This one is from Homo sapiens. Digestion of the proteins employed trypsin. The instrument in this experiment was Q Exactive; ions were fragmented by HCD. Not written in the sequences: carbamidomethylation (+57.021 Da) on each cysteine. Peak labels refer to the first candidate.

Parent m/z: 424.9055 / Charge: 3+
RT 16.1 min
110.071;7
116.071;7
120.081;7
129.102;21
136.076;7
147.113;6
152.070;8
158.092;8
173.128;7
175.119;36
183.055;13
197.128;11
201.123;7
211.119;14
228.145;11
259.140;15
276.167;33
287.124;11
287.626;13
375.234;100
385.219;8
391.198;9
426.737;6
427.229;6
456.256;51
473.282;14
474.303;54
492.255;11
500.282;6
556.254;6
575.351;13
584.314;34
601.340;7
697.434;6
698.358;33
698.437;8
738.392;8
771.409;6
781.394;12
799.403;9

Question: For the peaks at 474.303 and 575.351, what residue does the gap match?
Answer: The spacing of 101.048 matches threonine (T), whose residue mass is 101.048.

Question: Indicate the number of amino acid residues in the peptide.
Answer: Residues: 11.

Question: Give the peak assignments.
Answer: y1 +R = 175.119 | y2 +T = 276.167 | y3 +V = 375.234 | y4 +V = 474.303 | y5 +T = 575.351 | y10 2+ = 601.340 | b2 +AR = 228.145 | b4 +ID = 456.256 | b5 +Q = 584.314 | b6 +N = 698.358 | b7 +T = 799.403 | y1-NH3 = 158.092 | y2-NH3 = 259.140 | b2-NH3 = 211.119 | b7-H2O = 781.394 | b7-H2O 2+ = 391.198 | a7 = 771.409 | int. TV-CO = 173.128 | int. TV = 201.123 | int. RID = 385.219

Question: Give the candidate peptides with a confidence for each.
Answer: ARIDQNTVVTR (almost certain, 99%)

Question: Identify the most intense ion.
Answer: m/z 375.234 is assigned as y3, that is, the last 3 residues (VTR), charge 1+.

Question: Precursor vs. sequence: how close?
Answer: m/z calculated: 424.9055. Resulting error: +0.1 ppm.

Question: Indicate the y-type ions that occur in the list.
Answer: y1, y2, y3, y4, y5 and y10.

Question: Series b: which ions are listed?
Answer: b2, b4, b5, b6 and b7.